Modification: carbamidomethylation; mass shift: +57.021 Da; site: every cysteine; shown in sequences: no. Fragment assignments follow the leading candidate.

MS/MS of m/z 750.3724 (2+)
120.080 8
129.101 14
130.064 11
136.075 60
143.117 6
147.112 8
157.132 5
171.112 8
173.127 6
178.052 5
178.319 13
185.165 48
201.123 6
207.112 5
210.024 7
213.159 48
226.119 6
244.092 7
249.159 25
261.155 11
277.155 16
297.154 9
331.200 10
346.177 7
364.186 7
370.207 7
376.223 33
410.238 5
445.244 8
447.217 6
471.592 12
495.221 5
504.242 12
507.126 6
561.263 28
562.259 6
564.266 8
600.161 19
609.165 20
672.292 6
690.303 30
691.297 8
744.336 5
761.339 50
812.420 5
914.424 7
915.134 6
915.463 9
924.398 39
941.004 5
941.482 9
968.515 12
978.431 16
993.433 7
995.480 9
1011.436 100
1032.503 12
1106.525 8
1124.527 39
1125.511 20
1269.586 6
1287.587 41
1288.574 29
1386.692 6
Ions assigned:
m/z 129.101: y1-H2O
m/z 136.075: immonium Y
m/z 147.112: y1
m/z 173.127: internal LS-CO
m/z 185.165: a2
m/z 201.123: internal LS
m/z 213.159: b2
m/z 244.092: internal EGG
m/z 249.159: internal YL-CO
m/z 277.155: internal YL
m/z 346.177: internal YLS-H2O
m/z 364.186: internal YLS
m/z 376.223: b3
m/z 447.217: y5
m/z 504.242: y6
m/z 561.263: y7
m/z 672.292: y8-H2O
m/z 690.303: y8
m/z 761.339: y9
m/z 924.398: y10
m/z 993.433: y11-H2O
m/z 1011.436: y11
m/z 1106.525: y12-H2O
m/z 1124.527: y12
m/z 1269.586: y13-H2O
m/z 1287.587: y13
Ranked matches:
* LVYLSYAEGGGAGDK: 99%
Modifications: none
Theoretical neutral mass: 1498.7304 Da
Error: -0.1 ppm
Share of listed intensity explained: 65%
Cleavages seen: 10 of 14
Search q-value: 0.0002
Measured neutral mass: 1498.730 Da
Residues whose order the peaks leave open: L1-V2, G11-D14

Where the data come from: Protease for the digest: trypsin. For these measurements the instrument was LTQ Orbitrap Elite and fragmentation was done by HCD.